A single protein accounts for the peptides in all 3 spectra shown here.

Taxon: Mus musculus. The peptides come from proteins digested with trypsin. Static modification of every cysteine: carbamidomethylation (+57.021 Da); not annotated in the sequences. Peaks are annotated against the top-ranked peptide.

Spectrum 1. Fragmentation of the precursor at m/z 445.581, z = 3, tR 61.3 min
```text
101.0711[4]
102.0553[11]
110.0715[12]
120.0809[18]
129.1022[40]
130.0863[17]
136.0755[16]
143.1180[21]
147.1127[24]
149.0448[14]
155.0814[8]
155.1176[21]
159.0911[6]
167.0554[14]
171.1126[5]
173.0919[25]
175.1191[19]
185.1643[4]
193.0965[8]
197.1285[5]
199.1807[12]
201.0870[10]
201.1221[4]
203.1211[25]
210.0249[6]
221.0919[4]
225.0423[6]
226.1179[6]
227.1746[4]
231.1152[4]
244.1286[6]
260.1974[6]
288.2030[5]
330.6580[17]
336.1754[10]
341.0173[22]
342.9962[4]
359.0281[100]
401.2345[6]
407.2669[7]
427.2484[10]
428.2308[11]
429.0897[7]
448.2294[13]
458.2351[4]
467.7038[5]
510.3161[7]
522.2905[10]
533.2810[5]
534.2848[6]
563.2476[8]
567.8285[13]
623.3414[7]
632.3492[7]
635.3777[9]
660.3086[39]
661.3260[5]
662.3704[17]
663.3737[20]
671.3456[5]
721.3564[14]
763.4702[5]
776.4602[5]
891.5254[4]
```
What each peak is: 147.1127 is y1+, 260.1974 is y2+, 407.2669 is y3+, 522.2905 is y4+, 635.3777 is y5+, 763.4702 is y6+, 891.5254 is y7+, 510.3161 is y8++, 567.8285 is y9++, 632.3492 is y10++, 201.0870 is b2+, 129.1022 is y1-H2O+, 130.0863 is y1-NH3+, 623.3414 is y10-H2O++, 173.0919 is a2+, 101.0711 is Q immonium, 102.0553 is E immonium, 120.0809 is F immonium
Candidate: AEDKQKLDFLK (99%)

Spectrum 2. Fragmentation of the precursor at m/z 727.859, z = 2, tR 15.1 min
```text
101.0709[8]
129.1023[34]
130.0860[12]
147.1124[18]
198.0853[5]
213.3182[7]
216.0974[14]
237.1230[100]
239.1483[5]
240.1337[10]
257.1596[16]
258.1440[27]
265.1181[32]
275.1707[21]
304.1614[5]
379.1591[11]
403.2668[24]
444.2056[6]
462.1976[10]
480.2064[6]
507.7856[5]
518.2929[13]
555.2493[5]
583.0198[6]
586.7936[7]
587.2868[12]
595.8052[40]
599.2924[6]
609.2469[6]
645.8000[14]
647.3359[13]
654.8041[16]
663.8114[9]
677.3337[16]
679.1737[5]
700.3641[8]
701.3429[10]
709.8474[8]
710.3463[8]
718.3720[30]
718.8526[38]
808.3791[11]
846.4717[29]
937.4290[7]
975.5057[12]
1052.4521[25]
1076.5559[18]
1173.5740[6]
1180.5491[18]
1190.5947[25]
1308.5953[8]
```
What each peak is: 147.1124 is y1+, 275.1707 is y2+, 403.2668 is y3+, 518.2929 is y4+, 647.3359 is y5+, 718.3720 is y6+, 846.4717 is y7+, 975.5057 is y8+, 1076.5559 is y9+, 1190.5947 is y10+, 595.8052 is y10++, 677.3337 is y11++, 265.1181 is b2+, 379.1591 is b3+, 480.2064 is b4+, 609.2469 is b5+, 808.3791 is b7+, 937.4290 is b8+, 1052.4521 is b9+, 1180.5491 is b10+, 1308.5953 is b11+, 654.8041 is b11++, 129.1023 is y1-H2O+, 130.0860 is y1-NH3+, 257.1596 is y2-H2O+, 258.1440 is y2-NH3+, 700.3641 is y6-H2O+, 701.3429 is y6-NH3+, 1173.5740 is y10-NH3+, 586.7936 is y10-H2O++, 587.2868 is y10-NH3++, 462.1976 is b4-H2O+, 645.8000 is b11-H2O++, 237.1230 is a2+, 718.8526 is precursor-H2O++, 198.0853 is internal NT-H2O, 216.0974 is internal NT, 444.2056 is internal KAED, 101.0709 is Q immonium
Candidate: TYNTEKAEDKQK (99%)

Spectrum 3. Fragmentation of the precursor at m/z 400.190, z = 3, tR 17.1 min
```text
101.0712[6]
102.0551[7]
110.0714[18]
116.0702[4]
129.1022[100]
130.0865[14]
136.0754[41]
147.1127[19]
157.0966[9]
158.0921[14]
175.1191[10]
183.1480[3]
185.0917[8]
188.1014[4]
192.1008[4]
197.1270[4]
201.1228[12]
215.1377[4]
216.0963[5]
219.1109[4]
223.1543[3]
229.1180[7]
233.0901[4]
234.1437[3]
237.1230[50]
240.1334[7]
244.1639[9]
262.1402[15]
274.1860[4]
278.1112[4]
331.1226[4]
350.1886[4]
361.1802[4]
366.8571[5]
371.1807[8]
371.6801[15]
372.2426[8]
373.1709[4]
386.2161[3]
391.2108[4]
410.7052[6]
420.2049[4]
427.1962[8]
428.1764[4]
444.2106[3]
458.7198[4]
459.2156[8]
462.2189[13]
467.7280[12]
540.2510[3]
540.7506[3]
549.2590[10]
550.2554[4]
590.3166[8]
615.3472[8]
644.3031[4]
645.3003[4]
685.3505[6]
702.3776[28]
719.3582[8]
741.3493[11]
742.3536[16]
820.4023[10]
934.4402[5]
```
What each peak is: 147.1127 is y1+, 262.1402 is y2+, 462.2189 is y4+, 590.3166 is y5+, 719.3582 is y6+, 820.4023 is y7+, 410.7052 is y7++, 934.4402 is y8+, 467.7280 is y8++, 549.2590 is y9++, 129.1022 is y1-H2O+, 130.0865 is y1-NH3+, 373.1709 is y3-H2O+, 444.2106 is y4-H2O+, 458.7198 is y8-H2O++, 459.2156 is y8-NH3++, 540.2510 is y9-H2O++, 540.7506 is y9-NH3++, 237.1230 is a2+, 102.0551 is E immonium, 136.0754 is Y immonium
Candidate: TYNTEKAEDK (99%)

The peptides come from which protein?
Transmembrane 9 superfamily member 2 (Tm9sf2, P58021).

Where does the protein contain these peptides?
TYNTEKAEDK (126-135), TYNTEKAEDKQK (126-137), AEDKQKLDFLK (132-142).

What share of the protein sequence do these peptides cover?
17/662 residues (3%).